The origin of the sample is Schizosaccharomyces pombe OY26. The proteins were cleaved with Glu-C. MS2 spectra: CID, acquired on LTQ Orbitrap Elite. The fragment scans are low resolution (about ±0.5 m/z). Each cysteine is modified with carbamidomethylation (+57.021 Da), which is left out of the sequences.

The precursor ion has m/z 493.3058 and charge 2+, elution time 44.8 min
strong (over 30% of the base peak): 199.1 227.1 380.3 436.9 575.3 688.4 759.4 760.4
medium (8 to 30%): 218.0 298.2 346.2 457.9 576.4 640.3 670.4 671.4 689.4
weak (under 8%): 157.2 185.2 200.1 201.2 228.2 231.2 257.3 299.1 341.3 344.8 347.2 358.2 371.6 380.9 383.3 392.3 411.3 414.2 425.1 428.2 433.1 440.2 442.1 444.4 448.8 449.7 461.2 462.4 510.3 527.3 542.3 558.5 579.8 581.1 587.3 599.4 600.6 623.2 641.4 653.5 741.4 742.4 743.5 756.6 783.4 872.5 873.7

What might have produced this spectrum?
  LLAINDKKA (99%)

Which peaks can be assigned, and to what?
mz,ion
199.1,a2
218.0,y2
227.1,b2
298.2,b3
346.2,y3
380.3,y7++
383.3,a4
411.3,b4
436.9,y8++
461.2,y4
575.3,y5
576.4,y5 13C
640.3,b6
641.4,b6 13C
670.4,y6-H2O
688.4,y6
689.4,y6 13C
741.4,y7-H2O
742.4,y7-NH3
743.5,y7-NH3 13C
759.4,y7
760.4,y7 13C
872.5,y8
873.7,y8 13C

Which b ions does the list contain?
b2, b3, b4 and b6.

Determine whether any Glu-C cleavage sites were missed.
Missed sites: 0.

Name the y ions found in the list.
y2, y3, y4, y5, y6, y7 and y8.

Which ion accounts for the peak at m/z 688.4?
What appears at m/z 688.4 is y6, namely the last 6 residues (INDKKA), charge 1+.